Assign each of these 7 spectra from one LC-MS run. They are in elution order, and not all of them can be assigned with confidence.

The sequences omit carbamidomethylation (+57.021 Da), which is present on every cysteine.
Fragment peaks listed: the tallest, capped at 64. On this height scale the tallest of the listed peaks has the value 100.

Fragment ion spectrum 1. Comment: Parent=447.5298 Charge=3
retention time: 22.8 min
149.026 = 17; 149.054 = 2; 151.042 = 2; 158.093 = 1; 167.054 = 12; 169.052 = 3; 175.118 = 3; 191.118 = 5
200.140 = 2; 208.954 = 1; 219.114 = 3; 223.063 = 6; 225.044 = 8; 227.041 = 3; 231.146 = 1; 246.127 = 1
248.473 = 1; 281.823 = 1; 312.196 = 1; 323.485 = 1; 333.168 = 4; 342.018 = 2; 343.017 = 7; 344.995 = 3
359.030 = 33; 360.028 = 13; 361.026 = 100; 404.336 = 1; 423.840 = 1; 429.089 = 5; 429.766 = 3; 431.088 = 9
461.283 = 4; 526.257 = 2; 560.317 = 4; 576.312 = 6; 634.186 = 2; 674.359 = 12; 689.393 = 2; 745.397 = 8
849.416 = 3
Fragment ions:
158.09 → y1-NH3+
175.12 → y1+
231.15 → y4++
461.28 → y4+
526.26 → y9++
576.31 → y5+
634.19 → b5-H2O+
689.39 → y6+
849.42 → y7+
Leading candidate: CEAMCIDGTKR (prob. 90%)
Chemical formula: C51H89N17O19S3; Bonds covered: 6 of 10

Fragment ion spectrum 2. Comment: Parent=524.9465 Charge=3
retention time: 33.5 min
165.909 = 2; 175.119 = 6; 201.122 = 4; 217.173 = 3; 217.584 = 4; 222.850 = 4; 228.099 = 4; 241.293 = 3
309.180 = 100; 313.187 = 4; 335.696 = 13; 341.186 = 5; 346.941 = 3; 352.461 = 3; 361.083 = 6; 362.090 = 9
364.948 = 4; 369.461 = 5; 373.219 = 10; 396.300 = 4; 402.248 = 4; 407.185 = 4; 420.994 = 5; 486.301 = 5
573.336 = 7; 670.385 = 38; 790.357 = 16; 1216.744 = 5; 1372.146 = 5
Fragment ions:
175.12 → y1+
335.70 → y6++
373.22 → y3+
486.30 → y4+
573.34 → y5+
670.39 → y6+
790.36 → b8+
Leading candidate: KAEASSSEIPSIPTR (prob. 90%)
Chemical formula: C66H113N19O25; Bonds covered: 6 of 14

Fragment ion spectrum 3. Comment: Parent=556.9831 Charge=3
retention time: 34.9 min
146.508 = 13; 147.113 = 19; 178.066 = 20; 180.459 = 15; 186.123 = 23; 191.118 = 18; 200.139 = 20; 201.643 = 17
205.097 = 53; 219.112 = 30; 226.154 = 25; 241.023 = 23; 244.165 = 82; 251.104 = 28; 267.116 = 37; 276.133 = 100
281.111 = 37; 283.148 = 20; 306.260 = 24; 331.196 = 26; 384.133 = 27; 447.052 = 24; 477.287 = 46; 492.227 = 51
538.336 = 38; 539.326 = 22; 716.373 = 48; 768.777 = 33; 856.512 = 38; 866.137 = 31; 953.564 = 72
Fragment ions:
147.11 → y1+
200.14 → b2+
226.15 → y2-H2O+
244.17 → y2+
331.20 → y3+
477.29 → y9++
716.37 → b7+
856.51 → y8+
953.56 → y9+
Leading candidate: KAEAMGKPGLIEISPK (prob. 90%)
Chemical formula: C74H129N19O22S; Bonds covered: 6 of 15

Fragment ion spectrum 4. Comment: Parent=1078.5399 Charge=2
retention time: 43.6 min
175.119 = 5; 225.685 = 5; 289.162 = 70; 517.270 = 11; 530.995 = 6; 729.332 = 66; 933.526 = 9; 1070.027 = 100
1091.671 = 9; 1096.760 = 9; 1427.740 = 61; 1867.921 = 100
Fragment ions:
175.12 → y1+
289.16 → y2+
517.27 → y4+
729.33 → b6+
1070.03 → p-NH3++
1427.74 → y12+
1867.92 → b16+
Leading candidate: NRTQNDGTVTYYLILDNR (prob. 60%)

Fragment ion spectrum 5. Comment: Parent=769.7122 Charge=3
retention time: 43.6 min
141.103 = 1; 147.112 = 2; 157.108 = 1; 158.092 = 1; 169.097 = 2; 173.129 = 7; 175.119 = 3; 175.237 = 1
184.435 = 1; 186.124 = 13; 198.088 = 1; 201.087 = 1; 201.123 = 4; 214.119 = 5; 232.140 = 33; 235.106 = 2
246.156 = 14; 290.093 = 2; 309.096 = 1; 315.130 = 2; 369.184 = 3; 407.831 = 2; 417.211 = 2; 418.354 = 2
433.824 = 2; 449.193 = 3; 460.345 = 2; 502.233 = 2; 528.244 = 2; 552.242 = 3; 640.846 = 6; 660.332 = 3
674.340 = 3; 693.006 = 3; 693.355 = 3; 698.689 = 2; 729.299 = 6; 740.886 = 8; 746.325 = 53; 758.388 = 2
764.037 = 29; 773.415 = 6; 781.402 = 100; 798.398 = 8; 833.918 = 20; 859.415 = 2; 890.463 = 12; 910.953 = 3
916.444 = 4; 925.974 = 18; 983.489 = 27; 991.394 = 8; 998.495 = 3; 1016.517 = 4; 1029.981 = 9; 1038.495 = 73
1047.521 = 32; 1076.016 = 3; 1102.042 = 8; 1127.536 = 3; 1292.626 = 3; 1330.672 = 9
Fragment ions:
157.11 → y1-H2O+
158.09 → y1-NH3+
175.12 → y1+
201.09 → int AE
232.14 → y2+
660.33 → y6+
729.30 → b6-NH3+
746.33 → b6+
764.04 → p-NH3+++
773.42 → y7+
781.40 → y13++
859.42 → b7+
998.50 → b8-NH3+
1029.98 → b17-NH3++
1038.50 → b17++
1076.02 → y18++
1127.54 → y10-H2O+
1292.63 → y11+
Leading candidate: RNQMTDLRFENELAEIDGR (prob. 98%)
Chemical formula: C95H155N31O34S; Bonds covered: 8 of 18

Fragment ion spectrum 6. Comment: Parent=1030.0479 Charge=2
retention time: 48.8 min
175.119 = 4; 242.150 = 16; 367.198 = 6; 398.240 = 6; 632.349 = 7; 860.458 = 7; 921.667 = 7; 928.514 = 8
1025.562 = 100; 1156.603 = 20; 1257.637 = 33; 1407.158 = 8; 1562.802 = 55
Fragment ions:
175.12 → y1+
242.15 → b2+
398.24 → b4+
928.51 → y8+
1025.56 → y9+
1156.60 → y10+
1562.80 → y14+
Leading candidate: IQVGVFSATMPPEALEITR (prob. 90%)
Chemical formula: C92H151N23O28S; Bonds covered: 7 of 18

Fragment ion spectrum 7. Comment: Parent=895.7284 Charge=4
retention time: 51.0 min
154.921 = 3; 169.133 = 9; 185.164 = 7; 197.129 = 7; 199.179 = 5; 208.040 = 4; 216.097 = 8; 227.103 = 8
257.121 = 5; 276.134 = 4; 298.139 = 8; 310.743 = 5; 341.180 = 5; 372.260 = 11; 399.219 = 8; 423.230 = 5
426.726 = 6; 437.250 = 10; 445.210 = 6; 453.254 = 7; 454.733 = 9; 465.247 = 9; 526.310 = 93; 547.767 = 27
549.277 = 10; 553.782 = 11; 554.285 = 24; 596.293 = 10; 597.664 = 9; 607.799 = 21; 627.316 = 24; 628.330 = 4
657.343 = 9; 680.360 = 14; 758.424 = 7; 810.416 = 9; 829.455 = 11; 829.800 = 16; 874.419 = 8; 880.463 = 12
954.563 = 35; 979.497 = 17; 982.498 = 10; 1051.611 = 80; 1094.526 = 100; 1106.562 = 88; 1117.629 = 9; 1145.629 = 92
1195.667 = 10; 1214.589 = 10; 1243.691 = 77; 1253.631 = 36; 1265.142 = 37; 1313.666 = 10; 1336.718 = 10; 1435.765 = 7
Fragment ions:
169.13 → int PV-CO
185.16 → a2+
197.13 → int PV
216.10 → int SQ
276.13 → int FQ
341.18 → int PVGS
372.26 → y3+
437.25 → a4+
454.73 → b8++
465.25 → b4+
526.31 → y9++
547.77 → b10++
596.29 → b11++
680.36 → int PPVEEK
829.46 → y22+++
954.56 → y8+
979.50 → b9+
1051.61 → y9+
1094.53 → b10+
1145.63 → y20++
1243.69 → y22++
1265.14 → b23++
1313.67 → b24++
1336.72 → y24++
Leading candidate: VLDHPAFQADPVGSIFQHLLSQQPPVEEKPKK (prob. 90%)
Chemical formula: C164H255N43O47; Bonds covered: 9 of 31

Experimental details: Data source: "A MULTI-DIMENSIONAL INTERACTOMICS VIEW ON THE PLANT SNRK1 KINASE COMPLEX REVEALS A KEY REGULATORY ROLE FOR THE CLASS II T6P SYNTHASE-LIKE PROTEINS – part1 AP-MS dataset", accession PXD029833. organism=Arabidopsis thaliana. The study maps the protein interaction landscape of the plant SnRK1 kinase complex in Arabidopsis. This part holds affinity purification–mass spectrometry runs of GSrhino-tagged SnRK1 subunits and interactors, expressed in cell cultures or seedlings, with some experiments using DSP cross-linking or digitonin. The proteins had been digested by trypsin.